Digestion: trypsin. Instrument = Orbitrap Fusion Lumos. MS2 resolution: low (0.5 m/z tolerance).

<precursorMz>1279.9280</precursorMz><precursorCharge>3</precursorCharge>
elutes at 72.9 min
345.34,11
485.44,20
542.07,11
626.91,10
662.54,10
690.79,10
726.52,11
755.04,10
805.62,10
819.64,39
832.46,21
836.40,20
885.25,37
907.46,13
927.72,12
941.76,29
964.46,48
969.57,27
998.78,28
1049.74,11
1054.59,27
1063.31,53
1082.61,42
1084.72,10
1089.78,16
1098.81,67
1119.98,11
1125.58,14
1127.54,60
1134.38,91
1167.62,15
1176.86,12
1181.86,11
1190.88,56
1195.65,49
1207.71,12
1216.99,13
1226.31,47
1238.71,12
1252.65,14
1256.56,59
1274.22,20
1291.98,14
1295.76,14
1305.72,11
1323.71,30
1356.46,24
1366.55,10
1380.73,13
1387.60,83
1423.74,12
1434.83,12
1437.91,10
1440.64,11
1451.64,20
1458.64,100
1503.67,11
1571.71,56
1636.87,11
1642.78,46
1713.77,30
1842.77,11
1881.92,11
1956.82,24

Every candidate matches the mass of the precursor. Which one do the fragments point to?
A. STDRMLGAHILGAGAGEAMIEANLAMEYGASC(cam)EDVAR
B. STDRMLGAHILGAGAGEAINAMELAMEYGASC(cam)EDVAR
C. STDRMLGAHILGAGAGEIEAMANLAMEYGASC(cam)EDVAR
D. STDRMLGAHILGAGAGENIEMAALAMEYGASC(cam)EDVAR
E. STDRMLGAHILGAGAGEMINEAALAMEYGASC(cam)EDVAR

E
Tally of matched b and y ions: 33 for A, 33 for B, 33 for C, 37 for D and 43 for E.

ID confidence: near certain
Ions assigned:
345.34: y3
485.44: b9²⁺
542.07: b10²⁺
626.91: b12²⁺
662.54: b13²⁺
726.52: b15²⁺
755.04: b16²⁺
819.64: b17²⁺
832.46: b8
836.40: y7
885.25: b18²⁺
907.46: y8
941.76: b19²⁺
964.46: y9
969.57: b9
998.78: b20²⁺
1063.31: b21²⁺
1082.61: b10
1089.78: b22-H2O²⁺
1098.81: b22²⁺
1127.54: y10
1134.38: b23²⁺
1181.86: b24-H2O²⁺
1190.88: b24²⁺
1195.65: b11
1226.31: b25²⁺
1252.65: b12
1256.56: y11
1274.22: parent-H2O³⁺
1291.98: b26²⁺
1295.76: a13
1305.72: b13-H2O
1323.71: b13
1356.46: b27²⁺
1380.73: b14
1387.60: y12
1423.74: a15
1437.91: b28²⁺
1440.64: y13-H2O
1451.64: b15
1458.64: y13
1503.67: y29²⁺
1571.71: y14
1642.78: y15
1713.77: y16
1842.77: y17
1881.92: b19
1956.82: y18